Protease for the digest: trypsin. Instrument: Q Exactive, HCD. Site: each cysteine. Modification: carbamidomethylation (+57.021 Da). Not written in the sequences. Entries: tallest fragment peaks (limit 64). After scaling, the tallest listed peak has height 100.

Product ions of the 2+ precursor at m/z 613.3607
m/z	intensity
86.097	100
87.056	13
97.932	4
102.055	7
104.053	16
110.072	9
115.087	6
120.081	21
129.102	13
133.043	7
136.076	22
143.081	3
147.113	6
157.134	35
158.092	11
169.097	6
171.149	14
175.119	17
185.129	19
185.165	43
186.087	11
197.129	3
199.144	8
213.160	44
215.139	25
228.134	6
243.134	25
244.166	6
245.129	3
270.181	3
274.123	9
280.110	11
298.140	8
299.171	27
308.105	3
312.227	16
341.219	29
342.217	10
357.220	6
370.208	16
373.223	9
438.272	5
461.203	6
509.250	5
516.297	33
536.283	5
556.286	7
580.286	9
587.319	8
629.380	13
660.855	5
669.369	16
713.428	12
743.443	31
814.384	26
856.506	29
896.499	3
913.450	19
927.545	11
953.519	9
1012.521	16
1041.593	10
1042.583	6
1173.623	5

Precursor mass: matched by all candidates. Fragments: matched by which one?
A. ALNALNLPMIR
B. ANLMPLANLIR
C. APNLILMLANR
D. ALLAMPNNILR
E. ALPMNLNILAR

A - ALNALNLPMIR. Matched b and y fragment ions: 9 for A, 4 for B, 2 for C, 4 for D and 3 for E.

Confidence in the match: very strong, 99%
Matched peaks: [(86.10, "imm(L/I)"), (87.06, "imm(N)"), (104.05, "imm(M)"), (157.13, "a2"), (158.09, "y1-NH3"), (175.12, "y1"), (185.13, "b2"), (299.17, "b3"), (341.22, "LNL internal"), (370.21, "b4"), (438.27, "LNLP internal"), (516.30, "y4"), (629.38, "y5"), (856.51, "y7"), (927.55, "y8"), (1041.59, "y9")]
Probably mixed in: VIVVAYANYGR, charge 2, m/z 612.84; its peaks: b2 213.16, b3 312.23, y4 509.25, y5 580.29, y7 814.38, y8 913.45, y9 1012.52